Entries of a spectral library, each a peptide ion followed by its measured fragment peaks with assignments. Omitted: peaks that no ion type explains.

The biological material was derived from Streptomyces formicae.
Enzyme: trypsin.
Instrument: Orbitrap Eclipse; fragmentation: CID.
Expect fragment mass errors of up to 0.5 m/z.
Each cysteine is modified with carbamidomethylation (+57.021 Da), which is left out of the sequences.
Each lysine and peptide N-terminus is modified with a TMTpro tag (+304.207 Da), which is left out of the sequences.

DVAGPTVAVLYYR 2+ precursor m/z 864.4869
420.19 : 63 b(1)
484.21 : 4 y(3)-NH3
491.22 : 6 a(2)
519.26 : 24 b(2)
562.33 : 4 a(3)
590.31 : 46 b(3)
597.28 : 5 y(4)-NH3
614.19 : 9 y(4)
647.38 : 23 b(4)
713.46 : 7 y(5)
784.44 : 16 y(6)
785.36 : 6 y(6) M+1
845.43 : 5 b(6)
855.53 : 14 precursor-H2O++
926.40 : 5 b(7)-H2O
944.48 : 11 b(7)
1015.61 : 15 b(8)
1081.59 : 36 y(9)
1114.60 : 26 b(9)
1138.60 : 81 y(10)
1139.54 : 10 y(10) M+1
1209.65 : 80 y(11)
1210.70 : 13 y(11) M+1
1227.67 : 23 b(10)
1308.76 : 100 y(12)
1309.63 : 16 y(12) M+1
1390.80 : 10 b(11)
1553.83 : 6 b(12)
1554.81 : 7 b(12) M+1
Match probability: 0.99